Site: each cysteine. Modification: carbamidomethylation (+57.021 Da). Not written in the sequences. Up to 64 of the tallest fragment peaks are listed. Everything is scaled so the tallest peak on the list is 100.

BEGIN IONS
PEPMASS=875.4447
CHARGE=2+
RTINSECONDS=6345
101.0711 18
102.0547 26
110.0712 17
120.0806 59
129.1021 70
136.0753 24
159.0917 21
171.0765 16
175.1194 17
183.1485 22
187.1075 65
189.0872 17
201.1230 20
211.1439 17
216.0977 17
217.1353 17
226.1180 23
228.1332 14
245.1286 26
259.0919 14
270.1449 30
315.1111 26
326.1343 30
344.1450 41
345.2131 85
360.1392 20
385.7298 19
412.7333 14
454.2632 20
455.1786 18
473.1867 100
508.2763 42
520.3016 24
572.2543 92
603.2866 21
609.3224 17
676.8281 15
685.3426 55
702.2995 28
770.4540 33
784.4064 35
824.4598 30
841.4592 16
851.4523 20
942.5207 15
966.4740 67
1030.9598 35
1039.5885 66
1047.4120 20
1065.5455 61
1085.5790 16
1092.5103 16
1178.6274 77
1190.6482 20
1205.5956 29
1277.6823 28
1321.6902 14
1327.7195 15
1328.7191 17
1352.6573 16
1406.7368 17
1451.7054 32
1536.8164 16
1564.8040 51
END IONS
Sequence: (ac)-ATEEVLVDEITYPTK - 99%
Modifications: acetylation on the N-terminus
Formula: C78H124N16O29
Mass error: +1.6 ppm
Matched intensity: 51%
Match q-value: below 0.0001
Observed mass: 1748.875 Da
Order not fixed by the main ion series: A1-E3, E9-I10, P13-K15
Annotation:
- 473.1867: b4+
- 572.2543: b5+
- 345.2131: y3+
- 1178.6274: y10+
- 129.1021: y1-H2O+
- 966.4740: y8+
- 187.1075: a2+
- 1065.5455: y9+
- 685.3426: b6+
- 508.2763: y4+
- 344.1450: b3+
- 784.4064: b7+
- 326.1343: b3-H2O+
- 1277.6823: y11+
- 102.0547: imm E
- 136.0753: imm Y
- 360.1392: internal TEE
- 851.4523: y7+
- 455.1786: b4-H2O+
- 609.3224: y5+
- 1406.7368: y12+
- 259.0919: internal EE

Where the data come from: Recorded for this sample: material: tempeh; extract: SDS lysate, S-Trap tryptic peptides. Peptides were generated by digestion with trypsin. Precursors were fragmented using HCD; instrument: Orbitrap Exploris 480.